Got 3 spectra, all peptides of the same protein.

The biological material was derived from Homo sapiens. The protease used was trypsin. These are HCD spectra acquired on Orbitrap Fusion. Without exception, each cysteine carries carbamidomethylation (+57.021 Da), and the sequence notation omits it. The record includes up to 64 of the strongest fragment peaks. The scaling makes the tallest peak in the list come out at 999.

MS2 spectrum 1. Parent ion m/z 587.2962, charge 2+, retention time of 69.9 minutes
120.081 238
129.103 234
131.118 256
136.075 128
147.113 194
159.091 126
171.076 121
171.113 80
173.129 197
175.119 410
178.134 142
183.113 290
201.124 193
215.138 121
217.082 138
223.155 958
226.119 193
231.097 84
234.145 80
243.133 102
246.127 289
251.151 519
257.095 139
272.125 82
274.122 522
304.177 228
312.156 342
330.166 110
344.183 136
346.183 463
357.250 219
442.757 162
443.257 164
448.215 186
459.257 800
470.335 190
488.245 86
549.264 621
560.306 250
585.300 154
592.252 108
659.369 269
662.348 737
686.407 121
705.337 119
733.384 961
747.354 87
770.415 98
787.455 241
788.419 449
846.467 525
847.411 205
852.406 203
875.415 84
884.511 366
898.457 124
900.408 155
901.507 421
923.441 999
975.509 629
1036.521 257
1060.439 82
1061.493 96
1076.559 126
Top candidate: HIAFIMDGNR [almost certain, 99%]
Matched peaks: 120.081 = imm(F), 175.119 = y1, 223.155 = a2, 251.151 = b2, 304.177 = b3-18, 346.183 = y3, 592.252 = y5, 705.337 = y6, 852.406 = y7, 923.441 = y8, 1036.521 = y9

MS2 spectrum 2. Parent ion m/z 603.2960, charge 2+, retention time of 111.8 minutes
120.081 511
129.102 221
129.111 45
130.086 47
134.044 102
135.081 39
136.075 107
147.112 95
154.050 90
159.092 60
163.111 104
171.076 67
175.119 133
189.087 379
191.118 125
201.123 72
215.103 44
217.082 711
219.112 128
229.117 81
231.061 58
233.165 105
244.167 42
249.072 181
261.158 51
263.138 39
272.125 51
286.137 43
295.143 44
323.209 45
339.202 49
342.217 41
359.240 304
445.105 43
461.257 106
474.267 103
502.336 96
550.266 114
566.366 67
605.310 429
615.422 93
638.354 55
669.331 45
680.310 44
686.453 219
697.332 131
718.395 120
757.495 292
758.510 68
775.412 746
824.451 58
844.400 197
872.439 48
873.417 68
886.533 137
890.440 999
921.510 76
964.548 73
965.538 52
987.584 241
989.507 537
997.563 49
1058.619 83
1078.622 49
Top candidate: SEVDGLMDLAR [almost certain, 99%]
Matched peaks: 175.119 = y1, 189.087 = a2, 201.123 = internal EV-28, 215.103 = internal VD, 217.082 = b2, 229.117 = internal EV, 272.125 = internal VDG, 286.137 = internal DGL, 342.217 = y3-17, 359.240 = y3, 474.267 = y4, 605.310 = y5, 718.395 = y6, 775.412 = y7, 873.417 = y8-17, 890.440 = y8, 989.507 = y9

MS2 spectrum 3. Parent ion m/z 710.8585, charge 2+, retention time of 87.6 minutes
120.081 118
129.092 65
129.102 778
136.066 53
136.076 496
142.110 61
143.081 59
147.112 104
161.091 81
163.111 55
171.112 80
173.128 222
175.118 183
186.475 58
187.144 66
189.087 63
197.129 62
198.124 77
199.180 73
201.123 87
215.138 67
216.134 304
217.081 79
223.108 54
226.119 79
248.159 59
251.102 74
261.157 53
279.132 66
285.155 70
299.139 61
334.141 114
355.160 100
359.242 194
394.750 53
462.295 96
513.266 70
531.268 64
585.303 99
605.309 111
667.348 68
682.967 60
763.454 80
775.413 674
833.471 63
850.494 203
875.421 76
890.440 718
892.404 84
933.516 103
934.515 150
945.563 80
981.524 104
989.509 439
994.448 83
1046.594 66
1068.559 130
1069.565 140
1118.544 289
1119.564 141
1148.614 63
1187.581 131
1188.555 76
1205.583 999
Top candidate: SKSEVDGLMDLAR [almost certain, 99%]
Matched peaks: 171.112 = internal GL, 175.118 = y1, 189.087 = internal SE-28, 198.124 = b2-18, 216.134 = b2, 217.081 = internal SE, 285.155 = b3-18, 359.242 = y3, 513.266 = b5-18, 531.268 = b5, 605.309 = y5, 667.348 = y12^2, 775.413 = y7, 890.440 = y8, 989.509 = y9, 1118.544 = y10, 1187.581 = y11-18, 1188.555 = y11-17, 1205.583 = y11

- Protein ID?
  Dehydrodolichyl diphosphate synthase complex subunit DHDDS (DHDDS, Q86SQ9).

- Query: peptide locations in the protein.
  HIAFIMDGNR (28-37), SKSEVDGLMDLAR (86-98), SEVDGLMDLAR (88-98).

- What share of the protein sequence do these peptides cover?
  Coverage = 23/333 residues = 7%.